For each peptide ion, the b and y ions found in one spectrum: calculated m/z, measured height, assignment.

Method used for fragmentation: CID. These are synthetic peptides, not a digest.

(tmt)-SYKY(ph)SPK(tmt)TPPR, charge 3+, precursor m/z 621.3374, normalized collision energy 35
175.1190 1 y(1)
272.1717 4 y(2)
369.2245 52 y(3)
414.2687 2 y(5)(2+)
426.1987 7 b(4)(2+)
462.7950 20 y(6)(2+)
470.2722 43 y(4)
480.2656 2 b(2)
506.3111 11 y(7)(2+)
518.2411 3 b(6)(2+)
608.3605 7 b(3)
696.8701 100 b(7)(2+)
747.3939 13 b(8)(2+)
773.4050 2 y(10)(2+)
795.9203 12 b(9)(2+)
827.5300 2 y(5)
844.4467 33 b(10)(2+)
851.3902 5 b(4)
924.5828 4 y(6)
938.4222 6 b(5)
1011.6149 1 y(7)

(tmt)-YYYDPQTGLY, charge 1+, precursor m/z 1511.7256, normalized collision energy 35
556.2969 5 b(2)
678.3457 3 y(6)
719.3602 6 b(3)
834.3871 100 b(4)
1059.4985 7 b(6)
1160.5461 6 b(7)
1217.5676 9 b(8)
1330.6517 27 b(9)

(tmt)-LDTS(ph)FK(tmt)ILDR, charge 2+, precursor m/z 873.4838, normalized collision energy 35
290.1459 4 y(2)
343.2543 8 b(1)
403.2299 10 y(3)
458.2812 100 b(2)
510.8238 3 y(6)(2+)
516.3140 17 y(4)
559.3289 6 b(3)
594.3230 2 y(7)(2+)
615.8304 2 b(6)(2+)
644.8468 11 y(8)(2+)
672.3724 4 b(7)(2+)
702.3603 12 y(9)(2+)
726.3273 5 b(4)
728.9145 8 b(8)(2+)
786.4280 31 b(9)(2+)
1020.6403 39 y(6)
1187.6387 4 y(7)
1230.6536 16 b(6)
1288.6864 28 y(8)
1343.7377 13 b(7)
1403.7133 5 y(9)
1456.8217 7 b(8)
1571.8486 52 b(9)

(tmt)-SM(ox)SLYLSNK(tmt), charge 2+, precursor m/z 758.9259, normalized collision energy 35
317.2022 12 b(1)
376.2757 41 y(1)
490.3187 18 y(2)
551.2697 18 b(3)
577.3507 82 y(3)
600.8284 24 y(8)(2+)
664.3537 35 b(4)
690.4348 53 y(4)
827.4171 26 b(5)
853.4981 100 y(5)
940.5011 44 b(6)
966.5822 26 y(6)
1027.5332 15 b(7)
1053.6141 29 y(7)
1141.5760 9 b(8)
1200.6495 9 y(8)

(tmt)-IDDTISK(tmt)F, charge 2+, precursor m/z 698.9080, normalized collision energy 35
343.2543 12 b(1)
458.2812 48 b(2)
523.3442 8 y(2)
573.3082 100 b(3)
610.3762 21 y(3)
616.3685 54 b(7)(2+)
674.3558 12 b(4)
723.4603 10 y(4)
787.4399 12 b(5)
824.5079 84 y(5)
874.4719 5 b(6)
939.5349 40 y(6)
1054.5618 24 y(7)

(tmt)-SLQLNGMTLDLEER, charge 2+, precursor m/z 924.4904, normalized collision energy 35
304.1616 26 y(2)
317.2022 13 b(1)
430.2863 19 b(2)
433.2041 4 y(3)
546.2882 100 y(4)
558.3448 53 b(3)
645.8215 1 y(11)(2+)
661.3151 12 y(5)
671.4290 29 b(4)
774.3992 8 y(6)
785.4719 28 b(5)
842.4933 18 b(6)
875.4469 22 y(7)
973.5338 23 b(7)
1006.4874 10 y(8)
1063.5088 27 y(9)
1074.5815 17 b(8)
1177.5518 37 y(10)
1187.6655 14 b(9)
1290.6359 29 y(11)
1302.6925 100 b(10)
1415.7766 8 b(11)
1418.6945 16 y(12)
1531.7784 12 y(13)
1544.8192 26 b(12)
1673.8617 17 b(13)

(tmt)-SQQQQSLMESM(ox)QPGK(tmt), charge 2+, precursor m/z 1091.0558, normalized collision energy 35
376.2757 11 y(1)
530.3500 100 y(3)
573.3194 11 b(3)
701.3780 22 b(4)
829.4365 44 b(5)
892.4760 33 y(6)
916.4686 22 b(6)
1021.5186 22 y(7)
1029.5526 44 b(7)
1152.5591 22 y(8)
1160.5931 33 b(8)
1289.6357 67 b(9)
1352.6752 11 y(10)
1376.6677 22 b(10)
1651.7617 33 b(12)

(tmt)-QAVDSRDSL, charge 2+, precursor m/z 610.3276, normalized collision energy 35
358.2288 6 b(1)
429.2659 6 b(2)
443.7508 5 b(6)(2+)
501.2643 25 b(7)(2+)
528.3343 7 b(3)
544.7803 4 b(8)(2+)
577.2940 98 y(5)
643.3613 100 b(4)
692.3210 2 y(6)
730.3933 2 b(5)
791.3893 2 y(7)
862.4265 6 y(8)